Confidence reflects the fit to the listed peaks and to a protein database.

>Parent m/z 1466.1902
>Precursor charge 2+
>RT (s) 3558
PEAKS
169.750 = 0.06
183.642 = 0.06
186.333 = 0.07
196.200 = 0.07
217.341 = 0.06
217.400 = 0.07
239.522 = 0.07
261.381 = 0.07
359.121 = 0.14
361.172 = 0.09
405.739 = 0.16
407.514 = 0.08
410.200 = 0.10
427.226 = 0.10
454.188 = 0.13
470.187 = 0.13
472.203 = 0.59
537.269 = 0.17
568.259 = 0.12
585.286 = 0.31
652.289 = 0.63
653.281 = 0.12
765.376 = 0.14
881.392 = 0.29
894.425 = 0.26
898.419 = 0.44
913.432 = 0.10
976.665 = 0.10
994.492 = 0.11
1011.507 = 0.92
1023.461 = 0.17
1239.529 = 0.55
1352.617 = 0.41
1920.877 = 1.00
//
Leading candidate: LDDQIQANLPDEQVLSEEEIDENFK - probable
Mods: none
Calculated mass: 2930.3669 Da
Explained intensity: 84%
Bond coverage: 11 of 24
Source protein: Calpain-1 catalytic subunit (CAPN1, P07384)
Location: 524-548
Measured neutral mass: 2930.366 Da
Order not fixed by the main ion series: L1-Q4, Q6-N8, P10-E12, Q13-L15, S16-E17, E22-K25
Fragment assignments:
* 537.27 = y4
* 652.29 = y5
* 765.38 = y6
* 894.43 = y7
* 1023.46 = y8
* 1239.53 = y10
* 1920.88 = y16
* 472.20 = b4
* 585.29 = b5
* 898.42 = b8
* 1011.51 = b9
* 1352.62 = b12
* 454.19 = b4-H2O
* 568.26 = b5-NH3
* 881.39 = b8-NH3
* 994.49 = b9-NH3
* 359.12 = internal DDQ
* 427.23 = internal IQAN
* 470.19 = internal PDEQ

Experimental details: The sample analysed here came from Homo sapiens. Fragmentation was done with HCD.